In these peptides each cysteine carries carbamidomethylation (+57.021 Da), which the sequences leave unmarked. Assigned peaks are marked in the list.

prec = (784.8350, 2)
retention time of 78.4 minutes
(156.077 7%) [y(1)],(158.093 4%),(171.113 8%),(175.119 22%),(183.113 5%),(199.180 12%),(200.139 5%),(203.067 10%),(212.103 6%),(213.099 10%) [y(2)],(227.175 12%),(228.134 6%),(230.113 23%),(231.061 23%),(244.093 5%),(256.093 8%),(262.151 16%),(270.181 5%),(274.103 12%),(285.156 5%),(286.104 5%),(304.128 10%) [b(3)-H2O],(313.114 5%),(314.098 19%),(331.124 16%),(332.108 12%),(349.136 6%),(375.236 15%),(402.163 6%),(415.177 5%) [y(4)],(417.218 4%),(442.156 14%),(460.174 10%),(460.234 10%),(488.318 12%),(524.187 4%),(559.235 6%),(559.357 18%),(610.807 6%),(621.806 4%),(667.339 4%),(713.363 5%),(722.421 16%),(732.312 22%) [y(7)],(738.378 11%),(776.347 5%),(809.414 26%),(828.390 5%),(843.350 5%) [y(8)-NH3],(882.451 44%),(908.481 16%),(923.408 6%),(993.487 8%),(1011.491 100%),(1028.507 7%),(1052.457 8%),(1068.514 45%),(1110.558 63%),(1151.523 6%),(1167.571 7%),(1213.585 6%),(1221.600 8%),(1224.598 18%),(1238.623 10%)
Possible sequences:
#1 SSFSNWQPGYAMGH (65%)

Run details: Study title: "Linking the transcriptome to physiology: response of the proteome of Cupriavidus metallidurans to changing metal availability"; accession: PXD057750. In terms of species, the sample is from Cupriavidus metallidurans CH34. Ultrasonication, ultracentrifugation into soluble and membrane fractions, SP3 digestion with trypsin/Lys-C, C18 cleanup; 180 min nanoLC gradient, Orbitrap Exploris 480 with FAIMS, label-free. The digest was prepared with trypsin. Peptides were fragmented with HCD and the spectra were recorded on Orbitrap Exploris 480.